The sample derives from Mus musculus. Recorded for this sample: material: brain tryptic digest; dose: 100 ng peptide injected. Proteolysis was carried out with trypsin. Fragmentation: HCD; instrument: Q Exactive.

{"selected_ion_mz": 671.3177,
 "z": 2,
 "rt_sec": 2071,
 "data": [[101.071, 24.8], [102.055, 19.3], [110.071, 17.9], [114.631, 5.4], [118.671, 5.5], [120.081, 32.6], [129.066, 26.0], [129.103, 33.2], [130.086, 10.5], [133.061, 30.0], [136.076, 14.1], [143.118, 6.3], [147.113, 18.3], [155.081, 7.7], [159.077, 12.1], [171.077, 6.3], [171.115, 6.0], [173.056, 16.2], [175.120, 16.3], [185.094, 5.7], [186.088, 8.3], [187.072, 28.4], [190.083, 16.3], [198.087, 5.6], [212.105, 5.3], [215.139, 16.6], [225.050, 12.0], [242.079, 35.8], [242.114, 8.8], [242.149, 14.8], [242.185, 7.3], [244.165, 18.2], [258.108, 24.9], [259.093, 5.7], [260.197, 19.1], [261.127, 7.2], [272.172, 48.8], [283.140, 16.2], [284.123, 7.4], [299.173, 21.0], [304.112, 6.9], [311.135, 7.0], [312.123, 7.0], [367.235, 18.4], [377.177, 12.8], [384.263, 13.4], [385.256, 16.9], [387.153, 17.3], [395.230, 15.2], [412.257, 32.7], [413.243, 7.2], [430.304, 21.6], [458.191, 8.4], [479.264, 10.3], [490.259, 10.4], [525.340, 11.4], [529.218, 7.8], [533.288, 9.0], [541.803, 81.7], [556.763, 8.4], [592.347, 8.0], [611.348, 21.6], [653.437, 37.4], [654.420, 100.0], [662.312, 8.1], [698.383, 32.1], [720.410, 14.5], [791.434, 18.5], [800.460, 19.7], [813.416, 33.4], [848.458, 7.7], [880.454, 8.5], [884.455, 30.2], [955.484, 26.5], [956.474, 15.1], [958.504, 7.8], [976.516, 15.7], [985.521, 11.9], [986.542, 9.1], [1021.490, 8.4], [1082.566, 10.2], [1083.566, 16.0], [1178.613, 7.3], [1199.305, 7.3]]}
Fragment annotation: {"a2": 101.071, "imm(E)": 102.055, "b2": 129.066, "y1": 175.120, "b3": 258.108, "y2": 272.172, "y3": 385.256, "b4": 387.153, "b5": 458.191, "b6": 529.218, "y5": 611.348, "precursor-H2O++": 662.312, "y6": 698.383, "y7": 813.416, "y8": 884.455, "y9": 955.484}
Candidate: AGEEAADSPELPR
Estimated probability: 0.99
Theoretical neutral mass: 1340.6208 Da | Error: +0.0 ppm | Intensity explained: 25% | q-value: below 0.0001 | Protein: Ferredoxin-2, mitochondrial (Fdx2, Q9CPW2) | Position in protein: 44-56 | Taxon: Mus musculus | Precursor neutral mass: 1340.621 Da